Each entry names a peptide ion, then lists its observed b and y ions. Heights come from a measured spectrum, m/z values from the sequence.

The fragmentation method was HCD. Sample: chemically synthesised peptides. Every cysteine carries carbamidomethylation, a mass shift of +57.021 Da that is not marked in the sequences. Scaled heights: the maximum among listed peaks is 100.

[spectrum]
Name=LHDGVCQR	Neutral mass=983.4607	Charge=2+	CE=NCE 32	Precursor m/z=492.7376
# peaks
175.119,6% y1+
251.150,51% b2+
366.177,6% b3+
436.196,94% y7++
463.208,7% y3+
619.298,50% y5+
734.325,100% y6+
871.384,6% y7+

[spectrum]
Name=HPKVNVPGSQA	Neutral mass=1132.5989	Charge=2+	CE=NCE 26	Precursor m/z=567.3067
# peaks
218.114,17% y2+
235.119,13% b2+
305.146,7% y3+
362.167,3% y4+
386.727,7% b7++
415.238,5% b8++
450.251,4% y9++
458.754,13% b9++
459.220,100% y5+
498.777,17% y10++
522.783,62% b10++
576.325,5% b5+
675.394,88% b6+
772.446,3% b7+
829.468,9% b8+
899.495,11% y9+
916.500,21% b9+
996.547,22% y10+

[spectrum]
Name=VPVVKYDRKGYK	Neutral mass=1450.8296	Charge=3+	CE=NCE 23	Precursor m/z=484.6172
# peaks
197.128,16% b2+
296.197,6% b3+
326.200,6% y5++
465.246,3% y7++
479.279,16% b8++
529.293,6% y8++
578.827,19% y9++
628.362,56% y10++
676.888,100% y11++

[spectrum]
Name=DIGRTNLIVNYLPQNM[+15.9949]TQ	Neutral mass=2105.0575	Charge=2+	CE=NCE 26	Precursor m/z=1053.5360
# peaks
147.076,11% y1+
248.124,6% y2+
509.202,7% y4+
734.314,100% y6+
770.416,4% b7+
847.398,12% y7+
883.500,14% b8+
929.978,4% b16++
939.481,3% y16++
980.501,6% b17++
982.568,20% b9+
1010.461,2% y8+
1096.611,6% b10+
1124.504,3% y9+
1223.573,3% y10+
1259.674,11% b11+
1372.758,49% b12+

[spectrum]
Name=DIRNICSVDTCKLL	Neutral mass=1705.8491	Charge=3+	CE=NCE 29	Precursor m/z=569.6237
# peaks
132.102,59% y1+
229.118,18% b2+
245.186,22% y2+
306.677,11% b5++
317.683,8% y5++
373.281,15% y3+
375.197,4% y6++
386.692,9% b6++
424.731,3% y7++
430.208,14% b7++
468.247,3% y8++
479.742,2% b8++
499.262,33% b4+
533.312,24% y4+
537.256,3% b9++
548.262,4% y9++
587.780,4% b10++
612.346,83% b5+
634.359,32% y5+
739.876,5% y12++
749.386,100% y6+
772.377,34% b6+
788.385,35% b13++
848.455,18% y7+
859.409,61% b7+
935.487,25% y8+
958.477,18% b8+
1073.504,8% b9+
1095.517,4% y9+
1174.552,6% b10+
1334.583,3% b11+

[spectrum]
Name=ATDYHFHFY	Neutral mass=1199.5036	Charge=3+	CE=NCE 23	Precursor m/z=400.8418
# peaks
173.092,7% b2+
182.081,17% y1+
329.150,12% y2+
375.672,7% y5++
436.688,4% b7++
457.203,21% y6++
466.208,3% y3+
510.222,1% b8++
514.717,47% y7++
565.241,100% y8++
613.277,7% y4+
750.336,6% y5+
913.399,4% y6+

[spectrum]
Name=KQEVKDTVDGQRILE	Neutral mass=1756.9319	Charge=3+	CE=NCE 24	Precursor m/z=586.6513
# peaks
148.060,43% y1+
261.145,21% y2+
364.701,14% b6++
386.203,7% b3+
415.224,21% b7++
415.722,7% y7++
464.759,36% b8++
465.256,21% y8++
485.272,21% b4+
522.272,71% b9++
530.330,7% y4+
613.367,14% b5+
637.341,7% y11++
658.388,7% y5+
686.875,14% y12++
692.863,7% b12++
715.410,57% y6+
728.394,7% b6+
749.405,29% b13++
751.396,43% y13++
805.947,43% b14++
815.426,93% y14++
830.437,100% y7+
929.505,14% y8+
1030.553,7% y9+

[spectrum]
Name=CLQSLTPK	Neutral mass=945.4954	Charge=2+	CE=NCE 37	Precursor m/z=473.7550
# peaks
147.113,28% y1+
244.166,100% y2+
274.122,18% b2+
345.213,21% y3+
402.181,7% b3+
458.297,2% y4+
489.213,1% b4+
545.329,17% y5+
673.388,21% y6+
786.472,5% y7+

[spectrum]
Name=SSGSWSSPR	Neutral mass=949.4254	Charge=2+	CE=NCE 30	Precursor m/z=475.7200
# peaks
175.071,39% b2+
175.119,6% y1+
232.093,9% b3+
272.172,14% y2+
316.661,8% y5++
319.125,9% b4+
359.204,27% y3+
446.236,100% y4+
632.315,72% y5+
719.347,33% y6+
776.369,100% y7+
863.401,8% y8+

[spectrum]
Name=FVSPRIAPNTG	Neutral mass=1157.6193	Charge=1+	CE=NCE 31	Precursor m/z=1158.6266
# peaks
388.183,100% y4+
459.220,69% y5+
587.330,76% b5+
700.414,40% b6+
771.451,65% b7+
825.458,89% y8+
912.490,24% y9+
982.547,32% b9+
1083.595,33% b10+